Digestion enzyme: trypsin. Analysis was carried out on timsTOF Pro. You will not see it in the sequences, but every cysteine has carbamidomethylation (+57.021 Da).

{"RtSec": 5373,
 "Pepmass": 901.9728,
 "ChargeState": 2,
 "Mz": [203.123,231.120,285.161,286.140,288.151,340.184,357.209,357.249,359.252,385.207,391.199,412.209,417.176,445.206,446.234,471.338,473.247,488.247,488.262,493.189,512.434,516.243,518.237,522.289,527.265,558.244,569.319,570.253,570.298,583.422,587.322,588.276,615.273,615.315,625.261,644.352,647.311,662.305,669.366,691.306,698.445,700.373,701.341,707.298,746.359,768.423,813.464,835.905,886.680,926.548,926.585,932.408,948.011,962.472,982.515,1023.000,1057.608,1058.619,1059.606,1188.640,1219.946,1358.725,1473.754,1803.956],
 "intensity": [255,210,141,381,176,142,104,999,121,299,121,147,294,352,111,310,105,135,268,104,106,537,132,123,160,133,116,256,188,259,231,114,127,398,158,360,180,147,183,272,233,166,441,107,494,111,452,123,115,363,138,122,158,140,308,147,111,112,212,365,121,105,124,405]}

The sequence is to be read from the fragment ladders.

From precursor m/z 901.9728 and charge 2+, the neutral mass comes to 1801.931 Da.

y ions read from the C-terminal end; the starting point is water plus a proton (19.018):
y? 357.249: +338.231 = an unresolved gap
y? 583.422: +226.173 = tentatively L/I + L/I
y? 698.445: +115.023 = D
y? 813.464: +115.019 = D
y? 926.548: +113.084 = L/I
y? 1057.608: +131.060 = M
y? 1188.640: +131.032 = M
y? 1473.754: +285.114 = an unresolved gap
MH+ - last y ion: 329.18 = an unresolved gap

The b ladder begins at 1.007 (a proton) and is read from the N-terminus:
b2 231.120: +230.113 = perhaps M + V (order unknown)
b4 445.206: +214.086 = perhaps D + V (order unknown)
b5 516.243: +71.037 = A
b6 615.315: +99.072 = V
b7 746.359: +131.044 = M

Between the cleavages of b 231.120 and y 1473.754, by the precursor mass: 99.07 = V
Between the cleavages of b 445.206 and y 1473.754, by the precursor mass: 115.01 = D

Combined: [230.113 Da]VDAVMMLDD[226.173 Da][338.231 Da]. These steps give only the mass of each gap. Any L could be I.

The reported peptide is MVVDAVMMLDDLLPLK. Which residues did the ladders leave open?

The gap of 230.113 is MV, calculated 230.109.
The gap of 226.173 is LL, calculated 226.168.
The gap of 338.231 is PLK, calculated 338.232.
Whole peptide: calculated 1801.939 Da, measured 1801.931.

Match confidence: very strong, 99%
Assigned peaks: 203.12 is a2, 231.12 is b2, 286.14 is internal VDA, 357.25 is y3, 385.21 is internal VVDA, 417.18 is internal DAVM, 445.21 is b4, 516.24 is b5, 583.42 is y5, 587.32 is a6, 615.32 is b6, 644.35 is y11^2, 698.45 is y6, 746.36 is b7, 813.46 is y7, 926.55 is y8, 1057.61 is y9, 1058.62 is y9 iso1, 1188.64 is y10, 1358.73 is y12, 1473.75 is y13